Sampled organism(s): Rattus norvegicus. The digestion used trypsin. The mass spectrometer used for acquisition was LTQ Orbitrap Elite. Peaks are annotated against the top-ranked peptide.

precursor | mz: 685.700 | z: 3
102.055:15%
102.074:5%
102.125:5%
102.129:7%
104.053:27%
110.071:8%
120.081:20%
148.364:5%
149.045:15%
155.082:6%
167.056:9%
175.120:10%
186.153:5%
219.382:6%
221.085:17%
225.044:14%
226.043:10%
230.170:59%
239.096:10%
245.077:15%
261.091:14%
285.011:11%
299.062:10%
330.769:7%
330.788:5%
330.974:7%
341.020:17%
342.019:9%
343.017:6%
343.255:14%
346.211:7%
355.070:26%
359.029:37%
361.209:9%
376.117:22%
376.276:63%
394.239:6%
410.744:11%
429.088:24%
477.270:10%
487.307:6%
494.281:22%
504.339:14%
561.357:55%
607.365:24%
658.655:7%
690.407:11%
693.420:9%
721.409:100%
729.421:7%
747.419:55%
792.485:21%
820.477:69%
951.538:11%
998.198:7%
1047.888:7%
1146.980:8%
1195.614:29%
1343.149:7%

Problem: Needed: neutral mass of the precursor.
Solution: The m/z less the proton mass (1.00728), all multiplied by 3, is 2054.078 Da.

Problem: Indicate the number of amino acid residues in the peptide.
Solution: Peptide length = 14 residues.

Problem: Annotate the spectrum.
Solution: {"y1": 376.276, "y2": 504.339, "y3": 561.357, "y4": 690.407, "y5": 747.419, "b2": 494.281, "b3": 607.365, "b4": 721.409, "b5": 820.477, "y2-NH3": 487.307, "a5": 792.485, "ED internal": 245.077, "ME internal": 261.091, "MED internal": 376.117, "imm. E": 102.055, "imm. M": 104.053, "cleaved tag": 230.170}

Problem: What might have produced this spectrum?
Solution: [+229.1629]-YTLNVMEDLGEGQK[+229.1629] (confident)

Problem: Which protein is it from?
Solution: Plastin-3 (Pls3, Q63598), residues 505 to 518.